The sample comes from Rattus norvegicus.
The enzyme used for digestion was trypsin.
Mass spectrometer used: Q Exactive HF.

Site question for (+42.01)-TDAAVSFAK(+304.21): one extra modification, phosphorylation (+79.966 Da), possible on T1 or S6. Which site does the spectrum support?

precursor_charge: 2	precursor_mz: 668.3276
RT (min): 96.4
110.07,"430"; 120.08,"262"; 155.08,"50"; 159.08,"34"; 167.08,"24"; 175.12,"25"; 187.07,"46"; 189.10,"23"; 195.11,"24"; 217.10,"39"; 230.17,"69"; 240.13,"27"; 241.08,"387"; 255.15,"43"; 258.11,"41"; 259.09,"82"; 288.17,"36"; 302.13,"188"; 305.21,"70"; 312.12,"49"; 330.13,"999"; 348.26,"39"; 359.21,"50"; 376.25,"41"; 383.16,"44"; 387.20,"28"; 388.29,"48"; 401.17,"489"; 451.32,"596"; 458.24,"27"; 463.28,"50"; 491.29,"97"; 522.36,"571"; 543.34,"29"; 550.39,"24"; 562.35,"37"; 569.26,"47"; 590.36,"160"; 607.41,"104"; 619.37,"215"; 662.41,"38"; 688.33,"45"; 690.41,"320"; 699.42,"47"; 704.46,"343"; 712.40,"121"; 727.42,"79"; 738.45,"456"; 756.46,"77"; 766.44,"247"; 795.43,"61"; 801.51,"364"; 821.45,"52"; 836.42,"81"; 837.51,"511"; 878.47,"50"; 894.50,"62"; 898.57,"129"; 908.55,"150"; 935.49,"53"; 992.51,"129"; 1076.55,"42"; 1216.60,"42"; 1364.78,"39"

Checked against b2 at 259.09, b3 at 330.13 and b4 at 401.17: S6 fits, no fit for T1. The modification is assigned to S6: (+42.01)-TDAAVS(+79.97)FAK(+304.21).

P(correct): 99%
What each peak is:
| m/z | ion |
|---|---|
| 120.08 | immonium F |
| 159.08 | DA-CO internal |
| 187.07 | DA internal |
| 241.08 | b2-H2O |
| 258.11 | DAA internal |
| 259.09 | b2 |
| 302.13 | a3 |
| 305.21 | intact tag |
| 312.12 | b3-H2O |
| 330.13 | b3 |
| 383.16 | b4-H2O |
| 401.17 | b4 |
| 451.32 | y1 |
| 522.36 | y2 |
| 569.26 | b6-H3PO4 |
| 738.45 | y4-H3PO4 |
| 836.42 | y4 |
| 837.51 | y5-H3PO4 |
| 908.55 | y6-H3PO4 |
| 935.49 | y5 |